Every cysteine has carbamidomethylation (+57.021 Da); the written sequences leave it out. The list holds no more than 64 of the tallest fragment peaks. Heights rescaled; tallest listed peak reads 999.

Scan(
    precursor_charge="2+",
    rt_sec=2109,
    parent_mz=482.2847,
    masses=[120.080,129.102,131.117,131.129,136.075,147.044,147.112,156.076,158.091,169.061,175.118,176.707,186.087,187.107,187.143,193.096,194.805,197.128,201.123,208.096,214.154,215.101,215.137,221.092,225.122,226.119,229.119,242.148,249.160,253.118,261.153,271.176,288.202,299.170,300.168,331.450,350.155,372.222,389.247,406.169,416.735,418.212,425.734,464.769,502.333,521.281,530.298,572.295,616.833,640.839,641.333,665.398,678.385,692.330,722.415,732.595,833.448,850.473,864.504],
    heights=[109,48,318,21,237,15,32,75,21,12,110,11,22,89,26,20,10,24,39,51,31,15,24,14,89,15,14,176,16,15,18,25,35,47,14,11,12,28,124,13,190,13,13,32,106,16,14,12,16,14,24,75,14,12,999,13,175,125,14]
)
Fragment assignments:
- immonium Y, 136.075
- y1-NH3, 158.091
- y1, 175.118
- QG internal, 186.087
- IT-CO internal, 187.143
- GY-CO internal, 193.096
- IT-H2O internal, 197.128
- a2, 214.154
- IT internal, 215.137
- GY internal, 221.092
- b2-NH3, 225.122
- b2, 242.148
- a3, 271.176
- y2, 288.202
- b3, 299.170
- y3-NH3, 372.222
- y3, 389.247
- y7-H2O²⁺, 416.735
- y4, 502.333
- y5, 665.398
- y6, 722.415
- y7-NH3, 833.448
- y7, 850.473
Ranked matches: {"LQGYITLR": "99%"}
PTMs: none | Elemental formula: C44H74N12O12 | Monoisotopic mass: 962.5549 Da | Share of listed intensity explained: 70% | Bonds covered: 7 of 7 | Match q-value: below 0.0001 | Protein: TBC1 domain family member 15 (tbc-14, A0A164D380) | Protein positions: 166-173 | Residues whose order the peaks leave open: none

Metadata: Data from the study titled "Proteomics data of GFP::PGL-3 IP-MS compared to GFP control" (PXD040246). Organism: Caenorhabditis elegans. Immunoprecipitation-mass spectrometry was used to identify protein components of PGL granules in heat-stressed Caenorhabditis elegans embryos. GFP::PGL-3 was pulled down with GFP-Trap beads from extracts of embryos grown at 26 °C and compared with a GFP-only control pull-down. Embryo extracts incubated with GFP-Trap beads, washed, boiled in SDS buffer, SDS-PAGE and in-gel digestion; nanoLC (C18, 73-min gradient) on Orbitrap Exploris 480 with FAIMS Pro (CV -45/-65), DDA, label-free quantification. Conditions of this sample: material: embryos; treatment: heat stress (26 °C); extract: GFP-Trap immunoprecipitation. enzyme=trypsin. Acquisition: HCD on Orbitrap Exploris 480.